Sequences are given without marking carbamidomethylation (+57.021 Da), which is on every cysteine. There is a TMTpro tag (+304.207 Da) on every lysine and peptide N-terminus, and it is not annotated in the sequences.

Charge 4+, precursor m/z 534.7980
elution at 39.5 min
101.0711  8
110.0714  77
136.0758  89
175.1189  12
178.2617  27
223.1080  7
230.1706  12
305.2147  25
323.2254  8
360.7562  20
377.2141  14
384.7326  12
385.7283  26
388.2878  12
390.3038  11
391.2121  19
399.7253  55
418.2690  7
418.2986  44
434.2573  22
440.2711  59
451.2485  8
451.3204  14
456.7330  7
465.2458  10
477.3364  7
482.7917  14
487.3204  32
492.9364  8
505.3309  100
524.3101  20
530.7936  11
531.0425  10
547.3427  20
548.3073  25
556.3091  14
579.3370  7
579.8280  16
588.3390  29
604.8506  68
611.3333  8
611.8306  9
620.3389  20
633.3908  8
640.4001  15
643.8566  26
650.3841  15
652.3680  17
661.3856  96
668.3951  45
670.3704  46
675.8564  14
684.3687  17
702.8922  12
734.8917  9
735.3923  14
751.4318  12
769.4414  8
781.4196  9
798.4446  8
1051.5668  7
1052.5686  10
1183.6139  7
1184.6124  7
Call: LSYTQQM[Oxidation]EDLKR (confidence 0.99)
Chemical formula: C80[13C]14H156N20[15N]4O29S; Error: +4.1 ppm; Intensity explained: 46%; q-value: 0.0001; Taxon: Mus musculus; Precursor neutral mass: 2135.163 Da; Residues the ladder does not order: L10-K11
Assigned peaks: y1 at 175.12, y3 2+ at 360.76, y4 2+ at 418.27, y5 2+ at 482.79, y6 2+ at 556.31, y7 2+ at 620.34, y8 2+ at 684.37, y9 2+ at 734.89, b1 at 418.30, b2 at 505.33, b3 at 668.40, b4 at 769.44, y6-CH4SO 2+ at 524.31, y7-CH4SO 2+ at 588.34, y7-H2O 2+ at 611.33, y7-NH3 2+ at 611.83, y8-CH4SO 2+ at 652.37, y8-NH3 2+ at 675.86, y9-CH4SO 2+ at 702.89, b2-H2O at 487.32, b3-H2O at 650.38, b4-H2O at 751.43, a1 at 390.30, a2 at 477.34, a3 at 640.40, imm. Q at 101.07, imm. Y at 136.08, tag ion at 305.21, y9 2+ M+1 at 735.39

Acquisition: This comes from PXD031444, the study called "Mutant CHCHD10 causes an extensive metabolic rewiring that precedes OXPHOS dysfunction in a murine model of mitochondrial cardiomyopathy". The sample originates from Mus musculus. Sample conditions: material: heart. The peptides come from proteins digested with trypsin. Acquisition: HCD on Orbitrap Fusion Lumos.